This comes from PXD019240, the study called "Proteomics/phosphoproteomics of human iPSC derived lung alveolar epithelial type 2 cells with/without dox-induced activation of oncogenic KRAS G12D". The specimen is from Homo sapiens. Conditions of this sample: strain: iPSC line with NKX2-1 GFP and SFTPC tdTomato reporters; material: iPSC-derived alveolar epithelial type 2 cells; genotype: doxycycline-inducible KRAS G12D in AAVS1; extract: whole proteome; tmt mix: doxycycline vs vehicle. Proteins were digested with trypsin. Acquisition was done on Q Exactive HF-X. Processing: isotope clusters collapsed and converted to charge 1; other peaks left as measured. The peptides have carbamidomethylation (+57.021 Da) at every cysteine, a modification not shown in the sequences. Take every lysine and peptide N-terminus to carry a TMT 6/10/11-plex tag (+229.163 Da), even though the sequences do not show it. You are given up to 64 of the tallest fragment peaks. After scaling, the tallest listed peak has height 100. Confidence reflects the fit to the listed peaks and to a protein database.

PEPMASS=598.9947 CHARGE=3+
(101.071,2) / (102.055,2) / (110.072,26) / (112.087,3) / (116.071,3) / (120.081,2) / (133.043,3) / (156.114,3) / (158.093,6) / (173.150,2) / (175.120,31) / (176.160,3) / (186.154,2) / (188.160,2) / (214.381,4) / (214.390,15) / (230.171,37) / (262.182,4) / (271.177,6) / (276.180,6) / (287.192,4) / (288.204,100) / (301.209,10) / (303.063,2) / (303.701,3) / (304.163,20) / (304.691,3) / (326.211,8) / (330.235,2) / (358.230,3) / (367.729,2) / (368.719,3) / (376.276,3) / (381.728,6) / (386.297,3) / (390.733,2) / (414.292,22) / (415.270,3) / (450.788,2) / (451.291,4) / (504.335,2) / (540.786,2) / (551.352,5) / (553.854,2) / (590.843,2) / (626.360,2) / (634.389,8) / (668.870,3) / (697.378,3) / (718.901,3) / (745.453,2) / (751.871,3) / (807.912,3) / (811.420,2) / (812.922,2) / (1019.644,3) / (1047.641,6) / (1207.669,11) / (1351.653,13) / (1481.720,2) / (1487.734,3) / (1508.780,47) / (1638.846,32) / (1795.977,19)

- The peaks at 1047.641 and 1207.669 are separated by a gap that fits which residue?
  A gap of 160.028 fits cysteine (C) with carbamidomethylation, residue mass 160.031.

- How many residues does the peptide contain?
  A total of 14 residues.

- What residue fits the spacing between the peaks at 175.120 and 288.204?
  Measured gap 113.084 versus residue mass 113.084: a match to leucine or isoleucine (L/I).

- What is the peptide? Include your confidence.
  GAGGKAFCAGGDIR, 99%

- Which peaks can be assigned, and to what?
  112.087	imm R-NH3
120.081	imm F
133.043	imm C(cam)
158.093	y1-NH3
175.120	y1
230.171	cleaved tag
271.177	y2-NH3
287.192	b1
288.204	y2
330.235	a2
358.230	b2
415.270	b5 2+
450.788	b6 2+
1019.644	a7
1047.641	b7
1207.669	b8
1508.780	y13

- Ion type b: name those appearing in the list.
  b1, b2, b5, b6, b7 and b8.

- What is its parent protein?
  3-hydroxyisobutyryl-CoA hydrolase, mitochondrial (HIBCH, Q6NVY1), residues 88 to 101.